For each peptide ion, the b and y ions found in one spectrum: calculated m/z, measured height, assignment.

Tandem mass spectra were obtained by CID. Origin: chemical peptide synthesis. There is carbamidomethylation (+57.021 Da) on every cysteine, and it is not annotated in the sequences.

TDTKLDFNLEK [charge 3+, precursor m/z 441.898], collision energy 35
147.113 2 y1
217.082 22 b2
276.155 2 y2
325.679 4 y5 2+
337.671 4 b6 2+
389.239 7 y3
411.206 2 b7 2+
468.227 2 b8 2+
503.282 12 y4
524.769 2 b9 2+
554.306 100 y9 2+
589.290 3 b10 2+
611.819 31 y10 2+
650.351 8 y5
674.336 2 b6
765.378 3 y6
878.462 4 y7

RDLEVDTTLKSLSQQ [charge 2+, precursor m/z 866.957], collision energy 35
272.135 4 b2
275.135 2 y2
362.167 8 y3
385.219 3 b3
402.235 1 y7 2+
475.251 4 y4
514.262 19 b4
522.272 1 b9 2+
560.796 1 y10 2+
562.283 12 y5
586.320 3 b10 2+
610.330 2 y11 2+
613.330 27 b5
629.836 7 b11 2+
674.851 6 y12 2+
686.378 8 b12 2+
690.378 35 y6
728.357 100 b6
729.894 8 b13 2+
731.393 5 y13 2+
793.923 57 b14 2+
803.462 20 y7
829.405 23 b7
904.510 9 y8
930.453 26 b8
1005.557 55 y9
1043.537 88 b9
1120.584 12 y10
1171.632 96 b10
1219.653 11 y11
1258.664 9 b11
1348.695 1 y12
1371.748 26 b12
1458.780 11 b13
1461.780 7 y13
1576.807 1 y14
1586.838 3 b14

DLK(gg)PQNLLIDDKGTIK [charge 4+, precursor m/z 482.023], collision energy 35
182.792 1 y5 3+
229.118 10 b2
236.132 4 b3 2+
284.658 1 b4 2+
331.198 14 y6 2+
334.866 2 y9 3+
348.687 6 b5 2+
372.561 2 y10 3+
388.711 3 y7 2+
405.709 4 b6 2+
410.575 3 y11 3+
418.266 2 y4
445.253 19 y8 2+
453.261 16 y12 3+
471.256 34 b3
501.795 76 y9 2+
518.793 3 b8 2+
546.361 2 y5
555.965 1 b14 3+
558.337 15 y10 2+
566.325 100 y14 3+
568.309 1 b4
575.335 1 b9 2+
593.660 2 b15 3+
604.019 2 y15 3+
615.359 22 y11 2+
632.848 2 b10 2+
661.388 2 y6
679.388 3 y12 2+
696.367 2 b5
727.914 5 y13 2+
776.415 4 y7
810.410 1 b6
889.499 2 y8

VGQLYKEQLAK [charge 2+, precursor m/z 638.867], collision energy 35
218.150 8 y2
285.156 24 b3
331.234 7 y3
398.240 10 b4
440.250 2 y7 2+
459.293 13 y4
473.753 4 b8 2+
496.792 10 y8 2+
530.295 4 b9 2+
561.303 40 b5
565.814 4 b10 2+
588.335 29 y5
589.332 100 y10 2+
689.398 5 b6
716.430 48 y6
818.441 13 b7
879.493 100 y7
946.499 12 b8
992.578 46 y8
1059.583 24 b9
1120.636 2 y9
1130.620 31 b10
1177.658 1 y10

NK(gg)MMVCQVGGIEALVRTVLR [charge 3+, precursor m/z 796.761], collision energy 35
357.188 11 b2
464.309 2 y8 2+
488.229 7 b3
528.830 1 y9 2+
585.372 2 y10 2+
613.883 3 y11 2+
619.269 4 b4
642.393 11 y12 2+
666.815 1 b11 2+
691.928 7 y13 2+
718.337 6 b5
755.957 9 y14 2+
766.855 2 b13 2+
835.972 21 y15 2+
878.368 1 b6
885.506 38 y16 2+
951.027 50 y17 2+
1016.547 100 y18 2+
1105.495 2 b8
1107.581 2 b19 2+
1137.616 1 y19 2+

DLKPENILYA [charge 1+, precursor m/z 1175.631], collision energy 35
454.266 21 b4
583.309 9 b5
593.329 3 y5
697.352 7 b6
810.436 41 b7
819.425 66 y7
923.520 60 b8
947.520 24 y8
1060.604 76 y9
1086.583 100 b9

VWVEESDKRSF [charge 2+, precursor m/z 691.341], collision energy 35
253.118 2 y2
286.155 47 b2
370.190 2 y6 2+
385.223 9 b3
409.219 14 y3
434.712 4 y7 2+
487.235 3 b8 2+
499.233 9 y8 2+
514.266 7 b4
537.314 90 y4
548.767 80 y9 2+
565.285 21 b9 2+
608.801 100 b10 2+
641.807 50 y10 2+
643.309 9 b5
652.341 14 y5
730.341 3 b6
739.373 28 y6
845.368 24 b7
868.416 36 y7
973.463 3 b8
997.458 52 y8
1096.527 51 y9
1216.596 1 b10

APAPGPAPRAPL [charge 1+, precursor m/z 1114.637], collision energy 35
394.208 4 b5
491.261 3 b6
553.346 11 y5
562.298 9 b7
659.351 1 b8
721.436 9 y7
778.457 5 y8
815.452 50 b9
875.510 64 y9
886.489 28 b10
946.547 100 y10
983.542 19 b11
1043.600 5 y11

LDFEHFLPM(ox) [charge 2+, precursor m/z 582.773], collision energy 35
263.106 57 y2
376.187 2 b3
451.724 2 b7 2+
468.718 5 y7 2+
500.250 5 b8 2+
505.229 1 b4
523.258 1 y4
526.231 3 y8 2+
789.357 3 b6
902.441 100 b7
936.428 2 y7
999.493 3 b8

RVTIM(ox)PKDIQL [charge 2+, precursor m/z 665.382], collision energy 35
260.160 5 y2
357.224 9 b3
373.245 9 y3
430.731 7 y7 2+
470.309 26 b4
479.263 7 b8 2+
488.271 3 y4
535.805 17 b9 2+
587.331 16 y10 2+
599.834 19 b10 2+
616.366 7 y5
617.344 100 b5
713.419 34 y6
714.397 5 b6
842.492 22 b7
860.455 3 y7
957.519 19 b8
1070.603 12 b9

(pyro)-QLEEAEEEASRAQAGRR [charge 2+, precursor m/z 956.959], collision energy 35
354.166 2 b3
388.242 2 y3
451.257 1 y8 2+
459.279 3 y4
483.209 5 b4
486.776 12 y9 2+
551.297 16 y10 2+
554.246 5 b5
587.337 2 y5
615.819 25 y11 2+
658.374 6 y6
663.794 2 b12 2+
680.340 2 y12 2+
683.288 7 b6
715.858 33 y13 2+
727.823 2 b13 2+
763.342 5 b14 2+
780.380 28 y14 2+
812.331 3 b7
814.475 1 y7
844.901 2 y15 2+
869.903 100 b16 2+
901.507 2 y8
941.373 12 b8
972.545 1 y9
1012.411 1 b9
1255.544 11 b11
1326.581 5 b12
1454.639 6 b13
1525.677 6 b14
1582.698 11 b15
1738.799 82 b16

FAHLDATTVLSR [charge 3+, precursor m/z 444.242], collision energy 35
175.119 10 y1
237.655 13 y4 2+
262.151 23 y2
288.179 19 y5 2+
328.164 3 b6 2+
338.703 19 y6 2+
356.172 6 b3
374.222 3 y7 2+
375.235 84 y3
378.687 13 b7 2+
429.211 19 b8 2+
431.735 10 y8 2+
474.303 45 y4
478.745 48 b9 2+
488.277 100 y9 2+
535.287 26 b10 2+
556.807 3 y10 2+
575.351 16 y5
578.803 6 b11 2+
584.283 3 b5
756.367 10 b7
857.415 6 b8